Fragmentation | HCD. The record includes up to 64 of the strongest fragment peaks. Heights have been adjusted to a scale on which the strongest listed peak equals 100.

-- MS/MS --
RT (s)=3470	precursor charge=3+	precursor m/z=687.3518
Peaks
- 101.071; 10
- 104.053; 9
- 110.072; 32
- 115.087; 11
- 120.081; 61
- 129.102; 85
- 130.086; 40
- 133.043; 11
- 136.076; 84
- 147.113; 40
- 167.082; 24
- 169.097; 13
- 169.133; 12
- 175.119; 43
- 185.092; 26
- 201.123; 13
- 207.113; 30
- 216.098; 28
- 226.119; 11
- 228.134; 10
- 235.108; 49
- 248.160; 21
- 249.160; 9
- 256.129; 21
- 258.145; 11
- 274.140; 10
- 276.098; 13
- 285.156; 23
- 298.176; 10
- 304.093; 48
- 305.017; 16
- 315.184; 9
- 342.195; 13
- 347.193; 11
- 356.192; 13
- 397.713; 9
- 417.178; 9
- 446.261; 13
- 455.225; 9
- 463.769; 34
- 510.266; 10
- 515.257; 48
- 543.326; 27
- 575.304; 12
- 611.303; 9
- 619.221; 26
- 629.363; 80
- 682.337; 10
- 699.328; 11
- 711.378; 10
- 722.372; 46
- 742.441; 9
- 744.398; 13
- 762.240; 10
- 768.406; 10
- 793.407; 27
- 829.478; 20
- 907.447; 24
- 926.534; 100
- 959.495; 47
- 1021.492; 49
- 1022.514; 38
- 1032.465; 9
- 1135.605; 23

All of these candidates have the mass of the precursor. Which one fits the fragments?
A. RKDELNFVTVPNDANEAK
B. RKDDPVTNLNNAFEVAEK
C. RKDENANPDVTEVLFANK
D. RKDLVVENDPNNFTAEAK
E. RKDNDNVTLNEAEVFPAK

Candidate B, RKDDPVTNLNNAFEVAEK. Matched b and y fragment ions: 2 for A, 11 for B, 2 for C, 2 for D and 1 for E.

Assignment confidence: 0.99
What each peak is:
* 120.081 = imm. F
* 129.102 = y1-H2O
* 130.086 = y1-NH3
* 147.113 = y1
* 258.145 = y2-H2O
* 298.176 = PVT internal
* 347.193 = y3
* 356.192 = b6++
* 397.713 = b7-H2O++
* 446.261 = y4
* 455.225 = b8-NH3++
* 515.257 = b4
* 575.304 = y5
* 711.378 = b6
* 722.372 = y6
* 793.407 = y7
* 907.447 = y8
* 1021.492 = y9